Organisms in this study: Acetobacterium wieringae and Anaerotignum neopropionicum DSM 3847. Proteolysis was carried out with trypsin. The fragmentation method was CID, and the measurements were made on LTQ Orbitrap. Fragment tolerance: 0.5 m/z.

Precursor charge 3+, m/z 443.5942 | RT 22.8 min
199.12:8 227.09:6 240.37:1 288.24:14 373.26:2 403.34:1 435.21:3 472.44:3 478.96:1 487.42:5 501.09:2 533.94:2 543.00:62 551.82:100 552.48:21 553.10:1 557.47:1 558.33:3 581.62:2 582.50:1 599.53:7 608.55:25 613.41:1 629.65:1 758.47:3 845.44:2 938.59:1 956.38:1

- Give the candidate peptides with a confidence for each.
  LIEKDEEVLLK (confidence 99%)

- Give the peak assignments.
  - 373.26: y3+
- 472.44: y4+
- 845.44: y7+
- 487.42: y8++
- 551.82: y9++
- 608.55: y10++
- 227.09: b2+
- 543.00: y9-H2O++
- 199.12: a2+

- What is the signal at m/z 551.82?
  The identity of the m/z 551.82 peak is y9++: the last 9 residues (EKDEEVLLK), charge 2+.

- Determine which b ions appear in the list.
  b2.

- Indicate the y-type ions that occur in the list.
  y3, y4, y7, y8, y9 and y10.